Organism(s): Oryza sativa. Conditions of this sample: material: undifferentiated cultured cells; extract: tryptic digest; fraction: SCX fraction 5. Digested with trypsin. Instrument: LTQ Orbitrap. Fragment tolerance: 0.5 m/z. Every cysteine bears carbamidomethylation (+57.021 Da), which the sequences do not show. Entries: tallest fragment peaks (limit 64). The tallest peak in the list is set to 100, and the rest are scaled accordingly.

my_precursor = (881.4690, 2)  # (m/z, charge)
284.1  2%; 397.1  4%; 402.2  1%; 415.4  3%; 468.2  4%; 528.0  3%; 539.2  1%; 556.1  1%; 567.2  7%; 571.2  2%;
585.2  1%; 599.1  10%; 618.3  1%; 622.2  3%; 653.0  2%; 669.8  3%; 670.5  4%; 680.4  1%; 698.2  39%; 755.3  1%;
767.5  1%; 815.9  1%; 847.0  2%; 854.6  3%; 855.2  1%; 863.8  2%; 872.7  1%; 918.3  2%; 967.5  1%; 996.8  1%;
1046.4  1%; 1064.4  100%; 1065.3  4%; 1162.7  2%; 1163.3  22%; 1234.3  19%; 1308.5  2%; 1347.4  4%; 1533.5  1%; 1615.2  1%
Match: MPWLAVPFSDSEALAK
Assignment confidence: 99%
Modifications: none
Elemental formula: C82H124N18O23S
Calculated mass: 1760.8807 Da
Share of listed intensity explained: 78%
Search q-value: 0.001
Measured neutral mass: 1760.923 Da
Explained peaks: {"1064.4": "y10", "698.2": "b6", "1163.3": "y11", "1234.3": "y12", "599.1": "b5", "397.1": "b3-H2O", "1065.3": "y10 13C", "1347.4": "y13", "528.0": "b4"}